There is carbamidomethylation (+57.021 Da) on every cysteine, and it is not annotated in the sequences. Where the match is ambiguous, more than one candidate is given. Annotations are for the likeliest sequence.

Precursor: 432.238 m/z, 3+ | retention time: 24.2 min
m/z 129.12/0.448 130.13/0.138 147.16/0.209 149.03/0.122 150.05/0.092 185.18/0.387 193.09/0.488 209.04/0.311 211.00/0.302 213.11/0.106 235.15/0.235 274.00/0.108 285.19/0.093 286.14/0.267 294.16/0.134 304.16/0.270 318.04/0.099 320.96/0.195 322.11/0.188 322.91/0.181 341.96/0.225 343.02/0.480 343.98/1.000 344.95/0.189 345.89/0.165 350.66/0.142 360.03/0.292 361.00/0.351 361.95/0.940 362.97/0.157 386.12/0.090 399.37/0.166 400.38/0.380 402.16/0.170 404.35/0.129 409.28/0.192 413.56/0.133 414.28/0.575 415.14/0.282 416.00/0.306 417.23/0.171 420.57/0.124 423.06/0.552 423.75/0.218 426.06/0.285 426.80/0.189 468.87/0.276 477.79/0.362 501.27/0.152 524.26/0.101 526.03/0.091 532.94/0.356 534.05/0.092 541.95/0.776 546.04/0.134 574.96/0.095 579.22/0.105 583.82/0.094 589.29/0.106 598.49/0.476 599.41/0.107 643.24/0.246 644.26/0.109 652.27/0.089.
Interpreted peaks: 147.16 -> y1; 294.16 -> y2; 409.28 -> y6 2+; 477.79 -> y7 2+; 541.95 -> y8 2+; 598.49 -> y9 2+; 213.11 -> b2; 501.27 -> b8 2+; 574.96 -> b9 2+; 129.12 -> y1-H2O; 185.18 -> a2
Call: VLKHDRDHFK
Reliability: very strong
Other contenders: none in contention
Modified residues: none | Chemical formula: C58H91N19O15 | Explained intensity: 21% | Bonds covered: 6 of 9 | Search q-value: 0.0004 | Precursor neutral mass: 1293.692 Da

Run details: The sample was digested using trypsin. The fragmentation method was HCD. Fragment masses are of low resolution, good to about 0.5 m/z.